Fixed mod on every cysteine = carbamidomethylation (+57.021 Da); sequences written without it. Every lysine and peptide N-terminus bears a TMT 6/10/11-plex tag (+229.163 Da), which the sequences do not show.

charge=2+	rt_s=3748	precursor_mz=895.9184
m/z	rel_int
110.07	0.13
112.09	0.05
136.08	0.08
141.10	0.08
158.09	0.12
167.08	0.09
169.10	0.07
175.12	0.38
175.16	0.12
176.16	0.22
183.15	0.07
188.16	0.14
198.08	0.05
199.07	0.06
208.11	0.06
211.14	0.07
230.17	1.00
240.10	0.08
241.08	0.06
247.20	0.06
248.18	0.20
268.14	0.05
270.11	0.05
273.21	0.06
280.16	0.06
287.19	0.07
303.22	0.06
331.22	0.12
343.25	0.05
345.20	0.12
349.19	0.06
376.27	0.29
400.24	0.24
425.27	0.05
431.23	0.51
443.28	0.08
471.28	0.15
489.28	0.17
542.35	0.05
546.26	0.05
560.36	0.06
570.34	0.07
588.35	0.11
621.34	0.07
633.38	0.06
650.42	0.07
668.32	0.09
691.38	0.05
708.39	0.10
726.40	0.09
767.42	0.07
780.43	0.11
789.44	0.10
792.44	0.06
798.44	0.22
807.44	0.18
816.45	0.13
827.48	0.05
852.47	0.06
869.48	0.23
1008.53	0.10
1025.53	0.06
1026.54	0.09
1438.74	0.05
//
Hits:
1. TS(+79.97)AVSS(+79.97)PLLDQQR: 80%
2. TS(+79.97)AVS(+79.97)SPLLDQQR: 15%
These differ only in where the modification sits.
Protein: Zinc finger CCCH domain-containing protein 13 (ZC3H13, Q5T200)
Location: 237-249
Organism: Homo sapiens
Annotated peaks (first sequence): cleaved tag 230.17 | y3 431.23 | y1 175.12 | b2-H3PO4 400.24 | y7 869.48 | b3-H3PO4 471.28 | b1 331.22 | y1-NH3 158.09 | b4 668.32 | b4-H3PO4 570.34 | y9-H3PO4 1025.53 | a1 303.22 | R-NH3 immonium 112.09 | y4 546.26

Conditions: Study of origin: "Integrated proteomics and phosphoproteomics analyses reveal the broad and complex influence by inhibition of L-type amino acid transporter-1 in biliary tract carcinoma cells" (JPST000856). organism=Homo sapiens. Conditions of this sample: strain: KKU-213; material: biliary tract cancer cells; extract: IMAC phosphopeptide enrichment. Proteins were cut into peptides with trypsin. The data come from Q Exactive.